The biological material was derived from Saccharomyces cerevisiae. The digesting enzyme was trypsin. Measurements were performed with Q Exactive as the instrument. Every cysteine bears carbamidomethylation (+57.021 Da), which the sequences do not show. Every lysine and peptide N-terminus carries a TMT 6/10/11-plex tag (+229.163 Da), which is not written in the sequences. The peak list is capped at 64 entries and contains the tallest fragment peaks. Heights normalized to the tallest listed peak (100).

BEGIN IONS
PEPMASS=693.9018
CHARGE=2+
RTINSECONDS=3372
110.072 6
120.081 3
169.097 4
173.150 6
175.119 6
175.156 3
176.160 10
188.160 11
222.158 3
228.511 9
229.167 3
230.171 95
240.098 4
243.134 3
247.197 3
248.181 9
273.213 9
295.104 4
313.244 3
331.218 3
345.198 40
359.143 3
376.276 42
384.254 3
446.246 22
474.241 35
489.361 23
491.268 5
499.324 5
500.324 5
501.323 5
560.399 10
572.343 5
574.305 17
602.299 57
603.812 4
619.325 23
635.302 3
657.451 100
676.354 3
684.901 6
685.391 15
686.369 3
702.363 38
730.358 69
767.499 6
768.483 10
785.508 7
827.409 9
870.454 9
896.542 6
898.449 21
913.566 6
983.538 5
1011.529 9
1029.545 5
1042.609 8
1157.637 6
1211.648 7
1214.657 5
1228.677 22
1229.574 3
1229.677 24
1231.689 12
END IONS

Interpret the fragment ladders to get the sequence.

A precursor at m/z 693.9018 with charge 2+ means a neutral mass of 1385.789 Da.

y ladder, starting at 19.018 for water plus a proton, read from the C-terminus:
y1 376.276: +357.258 = K(+229.16)
y2 489.361: +113.085 = L/I
y3 560.399: +71.038 = A
y4 657.451: +97.052 = P
y5 785.508: +128.057 = Q
y6 913.566: +128.058 = Q
y7 1042.609: +129.043 = E
Delta (MH+ - last y): 344.19 = D with the terminal +229.16

b ions in order from the N-terminus, measured from a proton (1.007):
b1 345.198: +344.191 = D with the terminal +229.16
b2 474.241: +129.043 = E
b3 602.299: +128.058 = Q
b4 730.358: +128.059 = Q
b5 827.409: +97.051 = P
b6 898.449: +71.040 = A
b7 1011.529: +113.080 = L/I
Gap between the last b ion and the whole peptide (MH+, less water): 357.26 = K(+229.16)

The sequence assigned to this spectrum is DEQQPALK, and its computed mass is 1385.792 Da. The mass differences alone cannot distinguish L from I.

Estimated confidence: 99%
Annotated peaks: {"internal PA": 169.097, "whole tag": 230.171, "b1": 345.198, "y1": 376.276, "a2": 446.246, "b2": 474.241, "y2": 489.361, "y3": 560.399, "a3": 574.305, "b3": 602.299, "y4": 657.451, "parent-H2O^2": 684.901, "parent-NH3^2": 685.391, "a4": 702.363, "b4": 730.358, "y5-NH3": 768.483, "y5": 785.508, "b5": 827.409, "a6": 870.454, "y6-NH3": 896.542, "b6": 898.449, "y6": 913.566, "a7": 983.538, "b7": 1011.529, "y7": 1042.609}